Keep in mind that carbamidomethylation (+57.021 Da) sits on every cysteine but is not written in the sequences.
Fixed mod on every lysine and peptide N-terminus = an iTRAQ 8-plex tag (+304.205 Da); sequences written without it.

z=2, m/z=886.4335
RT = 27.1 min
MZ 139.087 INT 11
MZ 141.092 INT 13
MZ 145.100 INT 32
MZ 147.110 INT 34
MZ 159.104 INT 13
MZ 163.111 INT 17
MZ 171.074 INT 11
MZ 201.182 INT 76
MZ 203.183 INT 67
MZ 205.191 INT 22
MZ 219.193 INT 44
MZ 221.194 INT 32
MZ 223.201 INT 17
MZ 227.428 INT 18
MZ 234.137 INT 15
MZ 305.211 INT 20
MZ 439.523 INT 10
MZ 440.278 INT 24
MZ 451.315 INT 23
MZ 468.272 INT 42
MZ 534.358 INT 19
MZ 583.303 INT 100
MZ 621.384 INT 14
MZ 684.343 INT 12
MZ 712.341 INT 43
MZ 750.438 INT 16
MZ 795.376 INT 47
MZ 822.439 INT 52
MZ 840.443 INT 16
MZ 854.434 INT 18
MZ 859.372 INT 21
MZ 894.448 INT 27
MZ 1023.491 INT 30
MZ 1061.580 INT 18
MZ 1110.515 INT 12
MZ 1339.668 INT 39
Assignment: YDEM(+15.99)VESM(+15.99)K [near certain, 99%]
Monoisotopic mass: 1770.8629 Da | Precursor mass error: -5.9 ppm | Protein: 14-3-3 domain-containing protein (A0A8C2RMG3) | Protein positions: 20-28 | Species: Capra hircus | Observed mass: 1770.852 Da | Order taken from the database: V5-M8
Ions assigned:
b2 583.303
b4-CH4SO 795.376
b3 712.341
b1 468.272
b6-CH4SO 1023.491
b5-CH4SO 894.448
a1 440.278
y1 451.315
b4 859.372
whole tag 305.211
precursor-CH4SO(2+) 854.434
y3-CH4SO 621.384
b7-CH4SO 1110.515
a3 684.343

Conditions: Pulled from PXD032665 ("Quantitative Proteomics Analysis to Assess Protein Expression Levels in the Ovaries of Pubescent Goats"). Organism(s): Capra hircus. Conditions of this sample: strain: Anhui white goat; material: ovary; itraq mix: prepubertal and pubertal ovaries. Digestion was done with trypsin. Source instrument: Q Exactive HF.